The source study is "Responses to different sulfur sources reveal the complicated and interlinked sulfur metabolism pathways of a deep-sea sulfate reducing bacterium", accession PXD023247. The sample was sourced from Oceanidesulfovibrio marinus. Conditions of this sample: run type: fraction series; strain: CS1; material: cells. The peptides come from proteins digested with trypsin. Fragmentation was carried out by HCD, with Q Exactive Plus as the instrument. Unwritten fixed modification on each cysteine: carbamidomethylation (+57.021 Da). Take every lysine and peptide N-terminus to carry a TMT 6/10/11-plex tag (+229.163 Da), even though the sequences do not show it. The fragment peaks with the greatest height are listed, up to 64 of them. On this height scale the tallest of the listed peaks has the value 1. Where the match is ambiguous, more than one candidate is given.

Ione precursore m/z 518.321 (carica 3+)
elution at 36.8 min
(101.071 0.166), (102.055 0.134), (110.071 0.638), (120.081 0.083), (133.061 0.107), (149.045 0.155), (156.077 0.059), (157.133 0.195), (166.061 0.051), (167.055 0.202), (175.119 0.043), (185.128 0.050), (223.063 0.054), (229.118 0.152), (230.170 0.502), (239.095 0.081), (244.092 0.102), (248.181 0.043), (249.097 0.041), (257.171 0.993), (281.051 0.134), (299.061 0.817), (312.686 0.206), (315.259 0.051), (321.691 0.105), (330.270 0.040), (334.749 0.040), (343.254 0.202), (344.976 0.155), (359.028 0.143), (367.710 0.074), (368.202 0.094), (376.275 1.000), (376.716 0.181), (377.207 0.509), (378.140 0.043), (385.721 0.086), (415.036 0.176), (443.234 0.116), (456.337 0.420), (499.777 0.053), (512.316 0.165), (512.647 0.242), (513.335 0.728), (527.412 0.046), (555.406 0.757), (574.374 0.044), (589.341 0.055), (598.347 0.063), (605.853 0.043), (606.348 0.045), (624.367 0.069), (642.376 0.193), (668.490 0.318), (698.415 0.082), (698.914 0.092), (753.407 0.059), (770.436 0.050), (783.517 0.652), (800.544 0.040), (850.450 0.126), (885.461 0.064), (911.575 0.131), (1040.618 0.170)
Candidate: LLPGTDTLHK
Confidence: 0.85
Theoretical neutral mass: 1551.9390 Da
Source protein: ATP-dependent zinc metalloprotease FtsH (ftsH, A0ABX6NET4)
Residues: 425-434
Taxon: Oceanidesulfovibrio marinus
Fragment annotation: y1 at 376.275, y2++ at 257.171, y2 at 513.335, imm. H at 110.071, tag ion at 230.170, b2 at 456.337, parent-NH3+++ at 512.647, b1 at 343.254, b8 at 1040.618, parent-H2O+++ at 512.316, b9++ at 589.341, a1 at 315.259, y9++ at 605.853